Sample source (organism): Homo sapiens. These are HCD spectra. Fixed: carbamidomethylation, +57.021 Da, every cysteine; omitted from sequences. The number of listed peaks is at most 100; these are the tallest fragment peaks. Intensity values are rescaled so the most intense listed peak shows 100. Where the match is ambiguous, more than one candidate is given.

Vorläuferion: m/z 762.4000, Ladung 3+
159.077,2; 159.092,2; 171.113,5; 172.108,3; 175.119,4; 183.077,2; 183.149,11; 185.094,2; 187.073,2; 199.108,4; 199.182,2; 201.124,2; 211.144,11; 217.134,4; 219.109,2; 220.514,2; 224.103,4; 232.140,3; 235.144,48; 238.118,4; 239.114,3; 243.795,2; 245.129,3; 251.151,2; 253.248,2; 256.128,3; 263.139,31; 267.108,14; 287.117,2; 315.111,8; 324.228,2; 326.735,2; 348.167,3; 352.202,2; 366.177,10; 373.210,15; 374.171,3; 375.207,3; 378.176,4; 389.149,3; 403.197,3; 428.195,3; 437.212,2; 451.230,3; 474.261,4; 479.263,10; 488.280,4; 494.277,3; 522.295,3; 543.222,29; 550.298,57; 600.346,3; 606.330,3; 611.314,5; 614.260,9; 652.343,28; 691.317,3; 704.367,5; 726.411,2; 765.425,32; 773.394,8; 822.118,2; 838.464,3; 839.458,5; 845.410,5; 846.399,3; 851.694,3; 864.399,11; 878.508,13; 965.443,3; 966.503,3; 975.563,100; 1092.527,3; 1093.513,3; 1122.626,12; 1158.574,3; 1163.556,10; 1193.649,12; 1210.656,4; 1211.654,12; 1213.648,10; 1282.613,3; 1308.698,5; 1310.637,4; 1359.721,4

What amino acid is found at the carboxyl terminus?
Arginine, written R.

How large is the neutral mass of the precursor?
M = (m/z − 1.00728) × 3 = 2284.178 Da.

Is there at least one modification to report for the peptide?
No modification to report.

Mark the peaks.
975.563 (y9) | 550.298 (b5) | 235.144 (YV-CO internal) | 765.425 (y7) | 263.139 (YV internal) | 543.222 (PGCLD internal) | 652.343 (y6) | 267.108 (b2) | 878.508 (y8) | 1122.626 (y10) | 1193.649 (y11) | 864.399 (b8) | 211.144 (PL internal) | 183.149 (PL-CO internal) | 479.263 (b4) | 366.177 (b3) | 1163.556 (b11) | 614.260 (PGCLDA internal) | 315.111 (PGC internal) | 1308.698 (y12) | 704.367 (b7) | 1310.637 (b12) | 175.119 (y1) | 488.280 (y9 2+) | 217.134 (FP-CO internal) | 846.399 (b8-H2O) | 494.277 (y4) | 428.195 (PGCL internal) | 245.129 (FP internal) | 239.114 (a2) | 232.140 (y2) | 1092.527 (b10) | 389.149 (CLD internal) | 348.167 (b3-H2O) | 324.228 (PLL internal) | 201.124 (LS internal) | 159.077 (SA internal)

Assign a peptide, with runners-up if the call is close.
HEVLAPGCLDAFPLLSAYVGR, 99%

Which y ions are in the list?
y1, y2, y4, y6, y7, y8, y9, y10, y11 and y12.

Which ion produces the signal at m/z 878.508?
The ion observed at m/z 878.508 is y8. It represents the last 8 residues (LLSAYVGR), charge 1+.